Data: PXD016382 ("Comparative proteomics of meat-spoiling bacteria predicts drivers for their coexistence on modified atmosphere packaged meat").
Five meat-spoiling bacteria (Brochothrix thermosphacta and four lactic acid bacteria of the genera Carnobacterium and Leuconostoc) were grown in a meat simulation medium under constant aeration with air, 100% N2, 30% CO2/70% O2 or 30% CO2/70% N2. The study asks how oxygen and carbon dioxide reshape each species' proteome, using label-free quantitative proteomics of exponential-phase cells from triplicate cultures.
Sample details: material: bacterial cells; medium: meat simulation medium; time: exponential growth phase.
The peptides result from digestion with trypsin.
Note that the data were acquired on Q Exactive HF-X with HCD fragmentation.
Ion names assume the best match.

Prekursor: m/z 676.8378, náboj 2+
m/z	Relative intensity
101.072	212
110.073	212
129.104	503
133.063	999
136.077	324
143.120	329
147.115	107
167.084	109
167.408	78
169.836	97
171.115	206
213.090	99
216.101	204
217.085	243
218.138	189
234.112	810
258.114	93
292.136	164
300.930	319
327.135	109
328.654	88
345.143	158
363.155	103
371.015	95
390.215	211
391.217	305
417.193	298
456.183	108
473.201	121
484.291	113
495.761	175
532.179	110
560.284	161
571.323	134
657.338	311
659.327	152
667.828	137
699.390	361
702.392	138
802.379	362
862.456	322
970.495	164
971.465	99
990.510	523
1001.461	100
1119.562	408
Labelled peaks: 133.063 [y1 +N], 234.112 [y2 +T], 363.155 [y3 +E], 484.291 [b5], 571.323 [b6 +S], 699.390 [b7 +Q], 862.456 [b8 +Y], 990.510 [b9 +Q], 495.761 [b9^2+], 1119.562 [b10 +E], 560.284 [b10^2+], 216.101 [y2-H2O], 217.085 [y2-NH3], 345.143 [y3-H2O], 473.201 [y4-H2O], 667.828 [parent-H2O^2+], 143.120 [internal LG-CO], 171.115 [internal LG], 258.114 [internal QE], 292.136 [internal QY], 101.072 [immonium Q], 136.077 [immonium Y]
Candidate: KLGANSQYQETN
Probability: 99%
Other candidates: -
PTMs: none
Molecular formula: C56H89N17O22
Precursor mass error: +17.9 ppm
Cleavages seen: 7 of 11
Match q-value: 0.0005
Precursor neutral mass: 1351.661 Da
Stretches of unproven order: K1-N5